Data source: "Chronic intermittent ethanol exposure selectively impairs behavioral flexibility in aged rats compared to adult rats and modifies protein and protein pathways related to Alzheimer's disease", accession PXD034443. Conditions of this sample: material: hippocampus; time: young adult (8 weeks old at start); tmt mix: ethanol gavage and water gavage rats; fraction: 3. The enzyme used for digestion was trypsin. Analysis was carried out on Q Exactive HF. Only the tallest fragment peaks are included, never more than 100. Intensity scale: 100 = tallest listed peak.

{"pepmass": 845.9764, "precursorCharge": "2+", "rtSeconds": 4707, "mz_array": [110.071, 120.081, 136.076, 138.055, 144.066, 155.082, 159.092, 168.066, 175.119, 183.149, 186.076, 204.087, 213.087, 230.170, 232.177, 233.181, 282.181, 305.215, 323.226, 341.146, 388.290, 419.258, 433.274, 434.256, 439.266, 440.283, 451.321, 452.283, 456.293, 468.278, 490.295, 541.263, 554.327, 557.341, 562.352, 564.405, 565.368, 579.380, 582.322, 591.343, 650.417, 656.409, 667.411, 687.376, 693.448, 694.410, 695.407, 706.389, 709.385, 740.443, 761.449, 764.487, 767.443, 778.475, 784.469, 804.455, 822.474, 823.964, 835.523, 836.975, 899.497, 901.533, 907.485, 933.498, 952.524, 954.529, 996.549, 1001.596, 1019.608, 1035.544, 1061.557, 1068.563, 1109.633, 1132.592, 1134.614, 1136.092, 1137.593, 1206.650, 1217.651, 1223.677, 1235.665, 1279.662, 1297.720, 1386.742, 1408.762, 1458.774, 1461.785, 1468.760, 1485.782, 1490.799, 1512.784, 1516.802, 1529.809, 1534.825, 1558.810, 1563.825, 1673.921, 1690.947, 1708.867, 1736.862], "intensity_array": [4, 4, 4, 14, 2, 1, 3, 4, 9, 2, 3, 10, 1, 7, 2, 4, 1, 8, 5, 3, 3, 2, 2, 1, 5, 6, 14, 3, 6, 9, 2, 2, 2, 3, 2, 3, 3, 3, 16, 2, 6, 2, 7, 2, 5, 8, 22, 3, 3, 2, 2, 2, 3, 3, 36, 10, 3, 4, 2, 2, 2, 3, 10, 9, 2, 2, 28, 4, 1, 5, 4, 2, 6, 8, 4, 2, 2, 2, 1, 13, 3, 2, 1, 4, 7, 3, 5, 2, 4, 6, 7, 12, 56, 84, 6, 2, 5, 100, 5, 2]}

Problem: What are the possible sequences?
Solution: [TMTpro]-YNLPN[Deamidated]QVTPLAR
ID confidence: very strong, 99%
Runners-up: none close

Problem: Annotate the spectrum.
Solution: 136.076 imm Y, 175.119 y1, 282.181 int(PLA), 305.215 tag ion, 341.146 int(PN[Deamidated]Q), 439.266 y4-NH3, 440.283 a1, 456.293 y4, 468.278 b1, 541.263 int(PN[Deamidated]QVT), 554.327 a2, 557.341 y5, 582.322 b2, 656.409 y6, 667.411 a3, 695.407 b3, 767.443 y7-NH3, 784.469 y7, 836.975 parent-H2O^2, 899.497 y8, 907.485 b5, 996.549 y9, 1035.544 b6, 1109.633 y10, 1134.614 b7, 1206.650 y11-NH3, 1217.651 b8-H2O, 1223.677 y11, 1235.665 b8, 1690.947 parent

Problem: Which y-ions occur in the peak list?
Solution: y1, y4, y5, y6, y7, y8, y9, y10 and y11.